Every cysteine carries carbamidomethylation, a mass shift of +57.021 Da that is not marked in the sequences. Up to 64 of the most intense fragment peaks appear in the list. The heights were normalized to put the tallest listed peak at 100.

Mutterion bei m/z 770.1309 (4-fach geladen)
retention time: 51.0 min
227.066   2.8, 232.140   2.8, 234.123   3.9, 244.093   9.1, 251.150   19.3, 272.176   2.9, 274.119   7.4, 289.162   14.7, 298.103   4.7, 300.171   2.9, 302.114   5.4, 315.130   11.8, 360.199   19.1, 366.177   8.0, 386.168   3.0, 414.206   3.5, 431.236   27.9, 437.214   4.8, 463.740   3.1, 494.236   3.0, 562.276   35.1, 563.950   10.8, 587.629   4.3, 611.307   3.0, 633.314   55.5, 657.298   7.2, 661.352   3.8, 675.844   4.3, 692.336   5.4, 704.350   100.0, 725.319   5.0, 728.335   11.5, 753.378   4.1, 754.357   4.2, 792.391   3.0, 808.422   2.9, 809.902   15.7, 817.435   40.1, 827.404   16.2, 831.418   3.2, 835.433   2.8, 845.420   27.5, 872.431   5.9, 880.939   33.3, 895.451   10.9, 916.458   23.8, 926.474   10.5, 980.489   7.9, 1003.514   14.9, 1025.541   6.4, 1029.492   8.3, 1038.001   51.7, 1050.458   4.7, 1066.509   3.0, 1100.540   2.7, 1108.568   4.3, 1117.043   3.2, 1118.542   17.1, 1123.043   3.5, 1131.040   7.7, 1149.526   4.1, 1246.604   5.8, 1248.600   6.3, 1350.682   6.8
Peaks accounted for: 232.140 y2, 289.162 y3, 360.199 y4, 431.236 y5, 562.276 y6, 633.314 y7, 704.350 y8, 817.435 y9, 1003.514 y10, 1118.542 y11, 1246.604 y12, 251.150 b2, 366.177 b3, 437.214 b4, 494.236 b5, 657.298 b6, 728.335 b7, 827.404 b8, 414.206 b8^2, 926.474 b9, 463.740 b9^2, 1025.541 b10, 1350.682 b13, 675.844 b13^2, 809.902 b16^2, 845.420 b17^2, 563.950 b17^3, 880.939 b18^2, 587.629 b18^3, 916.458 b19^2, 611.307 b19^3, 980.489 b20^2, 1038.001 b21^2, 692.336 b21^3, 1131.040 b22^2, 754.357 b22^3, 1100.540 y11-18, 1117.043 y23-18^2, 1108.568 b11-18, 872.431 b18-17^2, 1029.492 b21-17^2, 244.093 internal-QD, 272.176 internal-WL-28, 274.119 internal-DW-28, 300.171 internal-WL, 302.114 internal-DW, 315.130 internal-AQD, 386.168 internal-AAQD
Candidates:
1) LHDAGYAVVVTHSPGNAAAQDWLAAMAAGGR, probability 99%
Modifications: none; Formula: C134H205N41O41S; Monoisotopic mass: 3076.4937 Da; Mass error: +0.2 ppm; Intensity explained: 91%; Backbone bonds with an ion: 24 of 30; Stretches of unproven order: L1-H2, T11-S13, P14-N16, G30-R31

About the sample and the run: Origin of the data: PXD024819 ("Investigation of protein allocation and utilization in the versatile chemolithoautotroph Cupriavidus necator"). The sample originates from Cupriavidus necator H16. Sample conditions: strain: H16 (DSM 428); genome: GCA_000009285.2; material: whole cells; setting: chemostat steady state; medium: minimal medium, ammonium limitation (fructose carbon source); dilution rate: 0.20 per hour. The proteins were cleaved with trypsin. Tandem mass spectra were obtained on Q Exactive HF by means of HCD fragmentation.